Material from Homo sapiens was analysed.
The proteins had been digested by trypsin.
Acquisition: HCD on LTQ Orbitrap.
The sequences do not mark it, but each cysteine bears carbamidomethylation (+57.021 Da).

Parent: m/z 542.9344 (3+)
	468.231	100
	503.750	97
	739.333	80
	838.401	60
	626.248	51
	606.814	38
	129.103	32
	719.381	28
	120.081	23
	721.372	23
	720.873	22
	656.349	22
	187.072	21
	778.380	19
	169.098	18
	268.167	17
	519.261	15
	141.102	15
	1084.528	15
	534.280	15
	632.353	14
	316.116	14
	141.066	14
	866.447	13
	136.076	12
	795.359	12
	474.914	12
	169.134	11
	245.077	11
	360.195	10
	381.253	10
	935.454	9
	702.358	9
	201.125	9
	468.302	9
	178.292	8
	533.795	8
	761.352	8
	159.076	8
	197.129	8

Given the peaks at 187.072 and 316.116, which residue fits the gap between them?
The gap amounts to 129.044; the matching residue is glutamate (E) at residue mass 129.043.

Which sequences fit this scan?
ADEVKSMFSSNRQK (0.99)

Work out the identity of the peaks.
- 606.814: y10++
- 129.103: y1-H2O+
- 719.381: y6+
- 120.081: Imm-F
- 721.372: y12++ iso1
- 720.873: y12++
- 656.349: y11++
- 187.072: b2+
- 778.380: y13++
- 519.261: y13+++
- 1084.528: y9+
- 632.353: y5+
- 316.116: b3+
- 866.447: y7+
- 360.195: y6++
- 702.358: y6-NH3+
- 761.352: b7+
- 159.076: a2+